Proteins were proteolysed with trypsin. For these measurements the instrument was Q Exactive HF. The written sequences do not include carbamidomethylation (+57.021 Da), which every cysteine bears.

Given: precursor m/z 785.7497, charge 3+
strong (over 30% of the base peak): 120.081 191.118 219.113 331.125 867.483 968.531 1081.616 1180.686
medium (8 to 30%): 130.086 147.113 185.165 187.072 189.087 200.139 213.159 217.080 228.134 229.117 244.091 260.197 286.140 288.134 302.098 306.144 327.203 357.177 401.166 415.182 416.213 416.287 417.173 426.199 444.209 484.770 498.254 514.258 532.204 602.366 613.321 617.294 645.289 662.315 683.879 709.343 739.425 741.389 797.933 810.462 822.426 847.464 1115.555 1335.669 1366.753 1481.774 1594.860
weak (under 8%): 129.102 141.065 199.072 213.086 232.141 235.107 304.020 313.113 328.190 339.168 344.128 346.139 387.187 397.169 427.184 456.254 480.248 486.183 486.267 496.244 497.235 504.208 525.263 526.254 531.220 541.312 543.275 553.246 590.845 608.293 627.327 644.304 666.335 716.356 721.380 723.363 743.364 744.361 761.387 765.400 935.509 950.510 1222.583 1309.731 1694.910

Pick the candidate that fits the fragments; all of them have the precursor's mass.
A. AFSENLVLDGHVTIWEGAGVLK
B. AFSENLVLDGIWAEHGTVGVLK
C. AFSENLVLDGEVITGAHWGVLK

C
How many b and y ions match? 15 for A, 15 for B and 25 for C.

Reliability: 0.99
Matched peaks: y1 at 147.113, y2 at 260.197, y4 at 416.287, y5 at 602.366, y6 at 739.425, y7 at 810.462, y8 at 867.483, y9 at 968.531, y9^2 at 484.770, y10 at 1081.616, y10^2 at 541.312, y11 at 1180.686, y11^2 at 590.845, y12 at 1309.731, y13 at 1366.753, y13^2 at 683.879, y14 at 1481.774, y14^2 at 741.389, y15 at 1594.860, y15^2 at 797.933, y16^2 at 847.464, b2 at 219.113, b3 at 306.144, b6 at 662.315, b7 at 761.387, y1-18 at 129.102, y1-17 at 130.086, b3-18 at 288.134, b4-18 at 417.173, b5-18 at 531.220, b5-17 at 532.204, b6-18 at 644.304, b6-17 at 645.289, b7-17 at 744.361, a2 at 191.118, internal LV-28 at 185.165, internal GE at 187.072, internal SE-28 at 189.087, internal SE-18 at 199.072, internal NL-28 at 200.139, internal LV at 213.159, internal SE at 217.080, internal NL at 228.134, internal LD at 229.117, internal FS at 235.107, internal EN at 244.091, internal LDG at 286.140, internal DGE at 302.098, internal SEN-18 at 313.113, internal NLV at 327.203, internal SEN at 331.125, internal ENL-18 at 339.168, internal ENL at 357.177, internal DGEV at 401.166, internal LDGE at 415.182, internal SENL at 444.209, imm. F at 120.081